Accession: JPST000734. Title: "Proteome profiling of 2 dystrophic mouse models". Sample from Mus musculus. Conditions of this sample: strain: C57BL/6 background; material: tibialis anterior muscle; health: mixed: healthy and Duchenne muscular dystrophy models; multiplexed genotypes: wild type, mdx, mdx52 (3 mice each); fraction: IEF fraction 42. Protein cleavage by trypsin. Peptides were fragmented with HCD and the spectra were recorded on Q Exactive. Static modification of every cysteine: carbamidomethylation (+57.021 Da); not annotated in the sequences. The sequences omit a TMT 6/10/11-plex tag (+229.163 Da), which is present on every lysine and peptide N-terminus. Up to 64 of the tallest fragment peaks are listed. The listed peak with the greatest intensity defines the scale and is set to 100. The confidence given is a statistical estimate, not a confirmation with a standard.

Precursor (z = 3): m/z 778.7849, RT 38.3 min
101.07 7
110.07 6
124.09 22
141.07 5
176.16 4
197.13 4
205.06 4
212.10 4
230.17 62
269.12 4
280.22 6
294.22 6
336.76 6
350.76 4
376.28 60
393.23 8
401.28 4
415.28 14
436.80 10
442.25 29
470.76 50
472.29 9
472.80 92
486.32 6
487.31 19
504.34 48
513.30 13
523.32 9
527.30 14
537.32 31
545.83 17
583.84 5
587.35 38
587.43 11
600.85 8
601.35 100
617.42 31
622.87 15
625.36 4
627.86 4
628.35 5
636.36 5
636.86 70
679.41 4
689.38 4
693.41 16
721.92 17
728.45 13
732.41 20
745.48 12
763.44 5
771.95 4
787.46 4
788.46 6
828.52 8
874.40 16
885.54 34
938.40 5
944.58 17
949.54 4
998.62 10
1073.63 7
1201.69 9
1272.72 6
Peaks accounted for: [(376.28, "y_1 +K"), (504.34, "y_2 +Q"), (617.42, "y_3 +L"), (745.48, "y_4 +Q"), (949.54, "y_6 +GM[Oxidation]"), (587.43, "b_1 +K"), (294.22, "b_1++"), (350.76, "b_2++ +I"), (415.28, "b_3++ +E"), (944.58, "b_4 +D"), (472.80, "b_4++"), (1073.63, "b_5 +E"), (537.32, "b_5++"), (1201.69, "b_6 +Q"), (601.35, "b_6++"), (1272.72, "b_7 +A"), (636.86, "b_7++"), (693.41, "b_8++ +L"), (721.92, "b_9++ +G"), (486.32, "y_2-H2O"), (487.31, "y_2-NH3"), (728.45, "y_4-NH3"), (828.52, "y_5-CH4SO"), (885.54, "y_6-CH4SO"), (998.62, "y_7-CH4SO"), (627.86, "b_7-H2O++"), (628.35, "b_7-NH3++"), (205.06, "int GM[Oxidation]"), (101.07, "imm. Q"), (230.17, "cleaved tag")]
ID: KIEDEQALGM[Oxidation]QLQK
Est. probability: 99%
Mods: oxidation on M10
Calculated monoisotopic mass: 2333.3233 Da
Mass error: +4.1 ppm
Cleavages seen: 13 of 13
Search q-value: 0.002
Precursor neutral mass: 2333.333 Da
Peptide ends: one end was not made by the enzyme
Order not shown by the fragments: none